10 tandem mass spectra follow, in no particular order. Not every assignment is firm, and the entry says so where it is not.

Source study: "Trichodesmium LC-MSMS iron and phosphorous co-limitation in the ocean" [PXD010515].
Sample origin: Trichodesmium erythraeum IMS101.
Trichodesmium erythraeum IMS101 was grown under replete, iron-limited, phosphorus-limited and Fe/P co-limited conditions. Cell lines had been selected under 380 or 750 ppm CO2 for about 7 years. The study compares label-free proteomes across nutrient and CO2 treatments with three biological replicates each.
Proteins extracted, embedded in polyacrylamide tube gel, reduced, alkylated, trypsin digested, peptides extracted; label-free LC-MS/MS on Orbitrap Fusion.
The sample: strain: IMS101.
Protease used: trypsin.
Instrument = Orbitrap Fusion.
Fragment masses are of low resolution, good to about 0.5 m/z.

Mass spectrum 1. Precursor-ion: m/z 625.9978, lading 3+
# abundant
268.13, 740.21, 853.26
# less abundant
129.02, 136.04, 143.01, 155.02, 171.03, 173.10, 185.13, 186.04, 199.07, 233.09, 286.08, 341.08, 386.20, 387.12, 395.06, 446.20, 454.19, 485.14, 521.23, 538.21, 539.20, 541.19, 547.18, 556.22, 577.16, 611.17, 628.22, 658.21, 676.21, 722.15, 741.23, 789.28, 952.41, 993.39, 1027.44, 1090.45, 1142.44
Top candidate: unknown

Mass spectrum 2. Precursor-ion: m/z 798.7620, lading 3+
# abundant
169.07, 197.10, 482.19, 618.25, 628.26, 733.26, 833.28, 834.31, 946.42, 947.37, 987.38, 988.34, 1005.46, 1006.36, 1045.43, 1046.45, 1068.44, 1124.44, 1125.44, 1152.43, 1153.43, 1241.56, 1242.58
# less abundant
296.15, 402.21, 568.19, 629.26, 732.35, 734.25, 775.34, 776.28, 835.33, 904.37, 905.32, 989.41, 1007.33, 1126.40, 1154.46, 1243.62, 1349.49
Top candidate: RLPN[+0.9840]FFETFPVVLTNSEGVVK
P(correct): 0.80
Also possible: RLPNFFETFPVVLTN[+0.9840]SEGVVK, probability 0.15
Same sequence; the site is what is uncertain.
Ion assignments for the leading candidate:
m/z 1153.43: b(9)
m/z 1124.44: b(20)^2
m/z 1045.43: y(10)
m/z 833.28: y(8)
m/z 1006.36: b(8)
m/z 618.25: y(6)
m/z 482.19: b(4)
m/z 946.42: y(9)
m/z 1241.56: y(12)
m/z 905.32: b(7)
m/z 1154.46: b(9) M+1
m/z 402.21: y(4)
m/z 568.19: b(9)-18^2
m/z 776.28: b(6)
m/z 1349.49: b(11)
m/z 1007.33: b(8) M+1
m/z 732.35: y(7)

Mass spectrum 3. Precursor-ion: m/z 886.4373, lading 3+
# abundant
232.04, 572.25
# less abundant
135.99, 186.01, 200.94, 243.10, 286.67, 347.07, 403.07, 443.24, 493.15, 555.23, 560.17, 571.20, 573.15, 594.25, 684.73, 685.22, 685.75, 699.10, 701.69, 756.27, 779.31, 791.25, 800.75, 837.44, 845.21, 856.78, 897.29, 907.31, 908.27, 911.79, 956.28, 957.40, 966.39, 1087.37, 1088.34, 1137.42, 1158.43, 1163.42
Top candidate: SILEIGM[+15.9949]FTGYSALAMAEALPQN[+0.9840]GR
P(correct): 0.80
Also possible: SILEIGMFTGYSALAM[+15.9949]AEALPQN[+0.9840]GR, probability 0.10
Same sequence; the site is what is uncertain.
Ion assignments for the leading candidate:
m/z 572.25: y(5)
m/z 232.04: y(2)
m/z 756.27: y(7)
m/z 573.15: y(5) M+1
m/z 956.28: y(9)
m/z 347.07: y(3)
m/z 555.23: y(5)-17
m/z 685.22: y(6)
m/z 1087.37: y(10)
m/z 443.24: y(8)^2 or b(4)
m/z 907.31: b(8)
m/z 1163.42: y(22)-18^2
m/z 200.94: b(2)
m/z 286.67: y(5)^2
m/z 684.73: b(13)-18^2
m/z 1088.34: y(10) M+1
m/z 957.40: y(9) M+1
m/z 135.99: Y immonium
m/z 1158.43: y(11)

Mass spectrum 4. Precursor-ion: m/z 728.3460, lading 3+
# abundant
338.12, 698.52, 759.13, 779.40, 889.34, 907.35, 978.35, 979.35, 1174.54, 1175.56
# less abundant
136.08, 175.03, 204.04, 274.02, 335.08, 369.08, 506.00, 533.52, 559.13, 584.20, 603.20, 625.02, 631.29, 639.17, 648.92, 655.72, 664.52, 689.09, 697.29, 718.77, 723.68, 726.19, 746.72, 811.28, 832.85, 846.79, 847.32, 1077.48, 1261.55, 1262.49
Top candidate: FSGAQAEGC[+71.0371]SPVAQAFKEER
P(correct): 0.90
Also possible: nothing close
Calculated mass: 2182.0113 Da; Precursor mass error: +2.2 ppm; Order not fixed by the main ion series: F1-Q5, A15-E19
Ion assignments:
m/z 1174.54: y(10)
m/z 978.35: y(8)
m/z 889.34: y(7)-18
m/z 1175.56: y(10) M+1
m/z 779.40: y(6)
m/z 907.35: y(7)
m/z 979.35: y(8) M+1
m/z 631.29: y(11)^2
m/z 175.03: y(1)
m/z 718.77: y(12)^2
m/z 1261.55: y(11)
m/z 746.72: y(13)^2
m/z 847.32: y(15)^2
m/z 811.28: y(14)^2
m/z 603.20: b(12)^2
m/z 639.17: b(13)^2
m/z 1262.49: y(11) M+1
m/z 274.02: b(3)-18
m/z 335.08: a(4)
m/z 1077.48: y(9)

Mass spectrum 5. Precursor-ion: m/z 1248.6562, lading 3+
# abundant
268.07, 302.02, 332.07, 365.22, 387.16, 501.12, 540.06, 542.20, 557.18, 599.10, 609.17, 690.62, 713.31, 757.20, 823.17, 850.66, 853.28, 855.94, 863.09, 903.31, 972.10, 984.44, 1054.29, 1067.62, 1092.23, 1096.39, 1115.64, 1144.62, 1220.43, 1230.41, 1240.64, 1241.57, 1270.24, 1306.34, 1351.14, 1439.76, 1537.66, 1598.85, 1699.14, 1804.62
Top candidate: SPPTISSEVTDDLITTAPLPVAPSIPTPTTELPQEK picked at isotope +1
P(correct): 0.60
Also possible: none of these, probability 0.40
Ion assignments:
m/z 1537.66: y(14)
m/z 1240.64: y(11)
m/z 1144.62: y(22)^2
m/z 501.12: y(4)
m/z 1351.14: b(27)^2
m/z 1804.62: y(17)
m/z 1096.39: b(11)-18

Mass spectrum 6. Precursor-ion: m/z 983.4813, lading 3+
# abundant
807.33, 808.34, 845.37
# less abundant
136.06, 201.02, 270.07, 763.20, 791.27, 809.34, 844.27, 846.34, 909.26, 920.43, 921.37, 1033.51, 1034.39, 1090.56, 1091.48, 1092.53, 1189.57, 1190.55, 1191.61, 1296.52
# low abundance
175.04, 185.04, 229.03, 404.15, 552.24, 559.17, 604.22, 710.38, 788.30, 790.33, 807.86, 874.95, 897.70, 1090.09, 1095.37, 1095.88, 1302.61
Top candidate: DIEPNAFTDTNGDYAIVGLLPGTYTLR + a sodium ion in place of a proton (+21.982 Da) (site open)
P(correct): 0.40
Also possible: none of these, probability 0.60
Ion assignments:
m/z 807.33: y(7)
m/z 1090.56: y(10)
m/z 920.43: y(8)
m/z 1190.55: y(22)^2
m/z 201.02: a(2)
m/z 1091.48: y(10) M+1
m/z 1189.57: y(11)
m/z 136.06: Y immonium
m/z 270.07: y(2)-18
m/z 1296.52: y(24)^2
m/z 921.37: y(8) M+1
m/z 1033.51: y(9)
m/z 175.04: y(1)
m/z 552.24: y(4)
m/z 229.03: b(2)
m/z 788.30: b(14)^2
m/z 1302.61: y(12)
m/z 710.38: y(6)
m/z 790.33: y(7)-17
m/z 404.15: y(7)^2

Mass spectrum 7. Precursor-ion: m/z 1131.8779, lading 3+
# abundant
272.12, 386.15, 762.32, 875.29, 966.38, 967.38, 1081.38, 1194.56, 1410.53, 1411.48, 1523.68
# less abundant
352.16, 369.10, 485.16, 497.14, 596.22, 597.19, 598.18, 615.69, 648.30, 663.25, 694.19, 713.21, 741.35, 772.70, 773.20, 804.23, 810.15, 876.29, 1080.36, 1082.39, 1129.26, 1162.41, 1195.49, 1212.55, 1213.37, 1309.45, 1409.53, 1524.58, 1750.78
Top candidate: AAEYMTHAPNGSINSVGGIITDIN[+0.9840]GFNYVNPR
P(correct): 0.95
Also possible: nothing close
Calculated mass: 3392.6096 Da; Precursor mass error: +0.7 ppm; Order not fixed by the main ion series: A1-H7, P9-S12, I13-S15, G17-I19, G25-F26, P31-R32
Ion assignments:
m/z 966.38: y(8)
m/z 1081.38: y(9)
m/z 875.29: b(8)
m/z 1410.53: y(12)
m/z 272.12: y(2)
m/z 1411.48: y(12) M+1
m/z 386.15: y(3)
m/z 762.32: y(6)
m/z 1194.56: y(10)
m/z 967.38: y(8) M+1
m/z 1523.68: y(13)
m/z 1195.49: y(10) M+1
m/z 773.20: b(15)^2
m/z 1309.45: y(11)
m/z 485.16: y(4)
m/z 648.30: y(5)
m/z 876.29: b(8) M+1
m/z 804.23: b(7)
m/z 663.25: b(13)-18^2
m/z 1750.78: y(16)
m/z 369.10: y(3)-17
m/z 1524.58: y(13) M+1
m/z 615.69: b(12)^2

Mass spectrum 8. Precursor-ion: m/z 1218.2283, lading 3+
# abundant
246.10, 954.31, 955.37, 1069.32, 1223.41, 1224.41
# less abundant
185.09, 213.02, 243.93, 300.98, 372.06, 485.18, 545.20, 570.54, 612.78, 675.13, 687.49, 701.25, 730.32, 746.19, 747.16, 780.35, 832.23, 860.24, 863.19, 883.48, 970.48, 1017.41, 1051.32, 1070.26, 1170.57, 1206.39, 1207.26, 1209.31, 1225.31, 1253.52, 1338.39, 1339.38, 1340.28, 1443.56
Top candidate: DQGFNLANSEAGSTIANADLVLIDPGN[+0.9840]NYSNDDAR
P(correct): 0.35
Also possible: DQGFNLANSEAGSTIANADLVLIDPGNN[+0.9840]YSNDDAR, probability 0.30; DQGFNLANSEAGSTIANADLVLIDPGNNYSN[+0.9840]DDAR, probability 0.25; none of these, probability 0.10
Same sequence; the site is what is uncertain.
Ion assignments for the leading candidate:
m/z 1223.41: y(11)
m/z 954.31: y(8)
m/z 1224.41: y(11) M+1
m/z 246.10: y(2)
m/z 1069.32: y(9)
m/z 955.37: y(8) M+1
m/z 675.13: b(6)
m/z 1253.52: y(24)^2
m/z 1338.39: y(12)
m/z 1070.26: y(9) M+1
m/z 1206.39: y(11)-17 or b(24)-18^2
m/z 243.93: b(2)
m/z 746.19: b(7)
m/z 860.24: b(8)
m/z 1051.32: y(9)-18
m/z 300.98: b(3)
m/z 1339.38: y(12) M+1
m/z 832.23: a(8) or y(15)^2

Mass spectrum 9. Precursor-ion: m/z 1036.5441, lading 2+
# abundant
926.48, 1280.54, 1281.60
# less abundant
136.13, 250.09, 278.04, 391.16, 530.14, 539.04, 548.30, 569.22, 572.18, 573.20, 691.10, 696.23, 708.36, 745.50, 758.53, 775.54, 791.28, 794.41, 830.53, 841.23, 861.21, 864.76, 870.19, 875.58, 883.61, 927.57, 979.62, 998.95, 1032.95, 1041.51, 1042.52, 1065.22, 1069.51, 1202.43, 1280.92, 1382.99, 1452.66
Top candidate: NYIDNATPAAN[+0.9840]GIAIANLVR
P(correct): 0.60
Also possible: NYIDNATPAANGIAIAN[+0.9840]LVR, probability 0.25; none of these, probability 0.15
Same sequence; the site is what is uncertain.
Ion assignments for the leading candidate:
m/z 926.48: y(9)
m/z 1280.54: y(13)
m/z 927.57: y(9) M+1
m/z 250.09: a(2)
m/z 1041.51: y(10)
m/z 979.62: y(19)^2
m/z 136.13: Y immonium
m/z 1042.52: y(10) M+1
m/z 278.04: b(2)
m/z 1452.66: y(15)
m/z 691.10: b(6)
m/z 572.18: y(5)
m/z 391.16: b(3)

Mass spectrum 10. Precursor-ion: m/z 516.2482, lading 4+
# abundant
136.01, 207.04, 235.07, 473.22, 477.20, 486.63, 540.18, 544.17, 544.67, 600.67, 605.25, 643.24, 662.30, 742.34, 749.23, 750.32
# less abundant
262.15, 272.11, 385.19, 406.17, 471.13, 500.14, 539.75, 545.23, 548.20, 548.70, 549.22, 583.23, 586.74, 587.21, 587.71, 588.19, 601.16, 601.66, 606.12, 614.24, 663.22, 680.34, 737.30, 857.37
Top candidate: DRLN[+0.9840]GGKDDDLLSGGASQDK
P(correct): 0.95
Also possible: nothing close
Calculated mass: 2060.9611 Da; Precursor mass error: +1.3 ppm; Order not fixed by the main ion series: D1-R2, S17-Q18, D19-K20
Ion assignments:
m/z 749.23: y(8)
m/z 544.17: b(10)^2
m/z 605.25: y(6)
m/z 662.30: y(7)
m/z 540.18: b(5)-17
m/z 750.32: y(8) M+1
m/z 477.20: y(4)
m/z 486.63: b(9)^2 or b(14)^3
m/z 600.67: b(11)^2
m/z 742.34: b(7)
m/z 385.19: b(3)
m/z 663.22: y(7) M+1
m/z 614.24: b(6)
m/z 262.15: y(2)
m/z 857.37: b(8)
m/z 500.14: b(4)
m/z 587.21: y(6)-18
m/z 272.11: b(2)
m/z 606.12: y(6) M+1
m/z 548.20: y(5)